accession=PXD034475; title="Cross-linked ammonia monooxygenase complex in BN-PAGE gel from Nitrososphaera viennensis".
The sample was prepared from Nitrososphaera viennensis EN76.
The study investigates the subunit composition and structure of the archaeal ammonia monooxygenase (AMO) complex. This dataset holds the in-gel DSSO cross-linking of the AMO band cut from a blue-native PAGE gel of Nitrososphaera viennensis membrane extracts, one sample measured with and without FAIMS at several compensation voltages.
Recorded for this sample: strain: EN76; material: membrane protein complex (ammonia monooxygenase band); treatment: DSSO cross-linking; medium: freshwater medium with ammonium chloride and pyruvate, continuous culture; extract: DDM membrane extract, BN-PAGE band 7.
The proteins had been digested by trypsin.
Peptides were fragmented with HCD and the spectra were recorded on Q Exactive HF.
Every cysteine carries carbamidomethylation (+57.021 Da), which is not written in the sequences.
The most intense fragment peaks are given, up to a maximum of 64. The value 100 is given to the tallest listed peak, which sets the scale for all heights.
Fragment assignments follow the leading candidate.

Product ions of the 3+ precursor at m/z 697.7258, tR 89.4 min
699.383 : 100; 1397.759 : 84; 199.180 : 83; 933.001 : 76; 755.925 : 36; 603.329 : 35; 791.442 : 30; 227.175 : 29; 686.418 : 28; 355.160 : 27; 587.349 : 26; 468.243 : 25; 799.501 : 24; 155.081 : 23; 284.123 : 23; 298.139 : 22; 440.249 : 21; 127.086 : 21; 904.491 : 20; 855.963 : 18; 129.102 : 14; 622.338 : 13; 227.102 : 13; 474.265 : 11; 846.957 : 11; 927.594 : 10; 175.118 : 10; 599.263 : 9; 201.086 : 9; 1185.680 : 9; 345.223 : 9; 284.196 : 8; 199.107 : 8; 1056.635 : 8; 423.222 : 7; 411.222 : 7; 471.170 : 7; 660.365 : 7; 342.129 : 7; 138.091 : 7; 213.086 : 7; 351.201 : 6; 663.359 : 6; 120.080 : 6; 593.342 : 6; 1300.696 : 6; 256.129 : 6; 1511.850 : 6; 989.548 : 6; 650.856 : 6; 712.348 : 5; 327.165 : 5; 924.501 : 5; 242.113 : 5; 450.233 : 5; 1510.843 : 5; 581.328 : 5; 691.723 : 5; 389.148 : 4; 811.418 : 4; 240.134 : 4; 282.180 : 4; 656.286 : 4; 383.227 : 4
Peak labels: y1 +R = 175.118; y3 +VA = 345.223; y4 +E = 474.265; y5 +L = 587.349; y6 +V = 686.418; y7 +L = 799.501; y8 +K = 927.594; y9 +E = 1056.635; y10 +E = 1185.680; y10^2 = 593.342; y11 +D = 1300.696; y11^2 = 650.856; y12 +P = 1397.759; y12^2 = 699.383; y13 +L = 1510.843; y13^2 = 755.925; y14^2 +A = 791.442; y15^2 +E = 855.963; y16^2 +P = 904.491; y16^3 = 603.329; y17^2 +G = 933.001; y17^3 = 622.338; y18^2 +L = 989.548; b2 +LL = 227.175; b3 +G = 284.196; b6 +PEA = 581.328; y15-H2O^2 = 846.957; a2 = 199.180; precursor-H2O^3 = 691.723; internal-GP-CO = 127.086; internal-GP = 155.081; internal-PE-CO = 199.107; internal-EA = 201.086; internal-PD = 213.086; internal-PE = 227.102; internal-ALP = 282.180; internal-GPE = 284.123; internal-PEA = 298.139; internal-PDE = 342.129; internal-GPEA = 355.160; internal-PEAL = 411.222; internal-PDEE = 471.170; internal-PDEEK = 599.263; internal-PDEEKL = 712.348; y13 isotope = 1511.850
Likeliest peptide: LLGPEALPDEEKLVLEVAR
Chance of being right: 99%
Mods: none
Elemental formula: C94H159N23O30
Calculated monoisotopic mass: 2090.1623 Da
Bond coverage: 17 of 18
From protein: A-type ATP synthase subunit A (atpA, A0A060HN08)
Order taken from the database: V17-A18